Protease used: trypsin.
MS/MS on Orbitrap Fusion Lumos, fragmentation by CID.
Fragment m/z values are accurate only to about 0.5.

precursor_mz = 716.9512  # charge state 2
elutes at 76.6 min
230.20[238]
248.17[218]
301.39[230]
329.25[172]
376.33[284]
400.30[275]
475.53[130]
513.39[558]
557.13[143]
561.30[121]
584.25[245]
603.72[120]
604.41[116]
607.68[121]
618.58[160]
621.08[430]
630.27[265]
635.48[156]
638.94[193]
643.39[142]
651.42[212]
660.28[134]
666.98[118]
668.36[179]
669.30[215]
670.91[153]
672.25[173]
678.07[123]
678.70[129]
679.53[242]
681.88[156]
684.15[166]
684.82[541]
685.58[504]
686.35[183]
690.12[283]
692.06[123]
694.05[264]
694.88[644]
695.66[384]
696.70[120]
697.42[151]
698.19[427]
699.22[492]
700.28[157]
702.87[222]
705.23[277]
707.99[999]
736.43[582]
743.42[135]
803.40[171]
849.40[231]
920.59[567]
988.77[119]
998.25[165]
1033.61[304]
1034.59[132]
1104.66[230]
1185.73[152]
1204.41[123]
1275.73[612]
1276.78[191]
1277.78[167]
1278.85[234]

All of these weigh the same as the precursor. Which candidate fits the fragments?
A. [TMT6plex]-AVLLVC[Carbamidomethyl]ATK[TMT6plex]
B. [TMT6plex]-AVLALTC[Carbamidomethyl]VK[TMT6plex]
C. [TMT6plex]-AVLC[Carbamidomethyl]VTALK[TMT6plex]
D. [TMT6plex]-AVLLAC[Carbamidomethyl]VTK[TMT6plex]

The peptide is [TMT6plex]-AVLALTC[Carbamidomethyl]VK[TMT6plex] (B).

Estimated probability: 99%
Labelled peaks: y1 376.33, b2 400.30, b3 513.39, y3 635.48, b5-18 679.53, b5 697.42, parent-18^2 707.99, y4 736.43, y5 849.40, y6 920.59, y7 1033.61, y7 M+1 1034.59